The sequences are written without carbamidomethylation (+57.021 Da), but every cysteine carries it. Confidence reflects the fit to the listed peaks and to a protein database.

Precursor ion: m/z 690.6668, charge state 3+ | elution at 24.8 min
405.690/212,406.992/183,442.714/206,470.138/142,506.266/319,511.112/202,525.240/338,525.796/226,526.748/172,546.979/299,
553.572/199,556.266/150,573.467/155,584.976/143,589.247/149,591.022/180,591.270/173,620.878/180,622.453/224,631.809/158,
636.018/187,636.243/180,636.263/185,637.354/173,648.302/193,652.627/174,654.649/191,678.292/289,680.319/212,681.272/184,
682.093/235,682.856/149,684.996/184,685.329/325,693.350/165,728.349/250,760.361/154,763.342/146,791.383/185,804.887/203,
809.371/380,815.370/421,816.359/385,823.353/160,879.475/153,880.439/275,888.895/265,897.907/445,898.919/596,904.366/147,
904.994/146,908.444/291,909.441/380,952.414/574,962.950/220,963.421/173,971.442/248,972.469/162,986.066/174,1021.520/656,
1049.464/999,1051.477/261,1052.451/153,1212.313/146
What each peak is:
591.27  y(4)
678.29  y(5) +S
815.37  y(6) +H
952.41  y(7) +H
1049.46  y(8) +P
525.24  y(8)^2
760.36  y(12)^2
971.44  y(15)^2 +FFQ
680.32  b(5)
809.37  b(6) +E
908.44  b(7) +V
1021.52  b(8) +I
804.89  b(13)^2
897.91  b(14)^2 +W
888.90  y(14)-H2O^2
962.95  y(15)-NH3^2
685.00  parent-NH3^3
685.33  parent-NH3^3 M+1
Best hit: KFFQEEVIPHHSEWEK
Assignment confidence: high, 99%
Mods: none
Calculated monoisotopic mass: 2069.0007 Da
Bond coverage: 12 of 15
Observed mass: 2068.979 Da

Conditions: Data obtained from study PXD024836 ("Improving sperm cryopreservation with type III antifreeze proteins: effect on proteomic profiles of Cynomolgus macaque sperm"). Experimental condition: organism: Macaca fascicularis; material: sperm. Peptides were produced with trypsin as the protease. The instrument was timsTOF Pro.